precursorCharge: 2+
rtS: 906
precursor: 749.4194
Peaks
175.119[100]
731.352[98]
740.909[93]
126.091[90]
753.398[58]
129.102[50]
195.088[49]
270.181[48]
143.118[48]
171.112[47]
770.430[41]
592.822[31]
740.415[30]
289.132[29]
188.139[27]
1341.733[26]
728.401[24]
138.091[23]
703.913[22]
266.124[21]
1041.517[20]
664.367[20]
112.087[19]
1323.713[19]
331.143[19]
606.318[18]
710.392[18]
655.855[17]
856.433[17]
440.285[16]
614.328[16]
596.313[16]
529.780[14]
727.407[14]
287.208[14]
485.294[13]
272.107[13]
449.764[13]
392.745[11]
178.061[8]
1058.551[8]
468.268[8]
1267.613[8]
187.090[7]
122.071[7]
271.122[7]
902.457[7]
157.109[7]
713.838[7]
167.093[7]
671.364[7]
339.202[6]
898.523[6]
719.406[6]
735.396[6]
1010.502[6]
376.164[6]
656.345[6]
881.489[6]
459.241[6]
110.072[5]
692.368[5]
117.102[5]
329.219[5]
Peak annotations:
175.119	y(1) +R
485.294	y(4) +PGR
770.430	y(7) +PTS
898.523	y(8) +K
449.764	y(8)²⁺
1058.551	y(9) +C[Carbamidomethyl]
529.780	y(9)²⁺
664.367	y(11)²⁺ +VK[Acetyl]
171.112	b(2) +AV
270.181	b(3) +V
440.285	b(4) +K[Acetyl]
1323.713	b(12)
157.109	y(1)-H2O
468.268	y(4)-NH3
656.345	y(6)-NH3
753.398	y(7)-NH3
881.489	y(8)-NH3
1041.517	y(9)-NH3
606.318	y(10)-NH3²⁺
655.855	y(11)-NH3²⁺
143.118	a(2)
740.415	precursor-H2O²⁺
740.909	precursor-NH3²⁺
289.132	int. C[Carbamidomethyl]K
331.143	int. K[Acetyl]C[Carbamidomethyl]
459.241	int. K[Acetyl]C[Carbamidomethyl]K
596.313	int. PTSPGR
112.087	imm. R-NH3
126.091	imm. K(ac)-NH3
Possible peptides:
1. AVVK[Acetyl]C[Carbamidomethyl]KPTSPGRR - probable
Modifications: acetylation on K4 and carbamidomethylation on C5
Precursor mass error: -0.2 ppm
Backbone bonds with an ion: 7 of 12
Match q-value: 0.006
Order not fixed by the main ion series: A1-V2, P7-S9, P10-R12

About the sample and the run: Recorded for this sample: method: data-dependent acquisition. Protease: trypsin. Fragmented by HCD.